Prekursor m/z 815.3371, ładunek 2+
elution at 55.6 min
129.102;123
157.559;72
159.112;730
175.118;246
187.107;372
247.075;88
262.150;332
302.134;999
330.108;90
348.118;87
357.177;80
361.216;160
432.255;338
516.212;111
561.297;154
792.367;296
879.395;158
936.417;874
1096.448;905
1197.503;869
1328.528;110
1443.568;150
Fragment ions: y1 +R 175.12; y2 +S 262.15; y3 +V 361.22; y4 +A 432.26; y5 +E 561.30; y7 +C[Carbamidomethyl]A 792.37; y8 +S 879.40; y9 +G 936.42; y10 +C[Carbamidomethyl] 1096.45; y11 +T 1197.50; y12 +M 1328.53; y13 +D 1443.57; b2 +SV 187.11; b3 +D 302.13; b5-H2O 516.21; a2 159.11; internal DM 247.08
Peptide candidates: {"SVDMTC[Carbamidomethyl]GSC[Carbamidomethyl]AEAVSR": 0.99}
Chemical formula: C61H104N20O26S3
Calculated monoisotopic mass: 1628.6593 Da
Precursor mass error: +0.2 ppm
Intensity explained: 94%
Backbone bonds with an ion: 12 of 14
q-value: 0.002
Measured neutral mass: 1628.660 Da
Cleavage: one end was not made by the enzyme
Order not shown by the fragments: S1-V2, C9-A10

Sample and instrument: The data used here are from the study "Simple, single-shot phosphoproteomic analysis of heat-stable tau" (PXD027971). Organisms in this study: Macaca mulatta and Rattus norvegicus. Sample details: material: dorsolateral prefrontal cortex; time: 19.5 years of age; age group: aged, low tau phosphorylation; extract: heat-stable fraction, total lysate (unenriched). Digested with trypsin. Mass spectrometer: Q Exactive.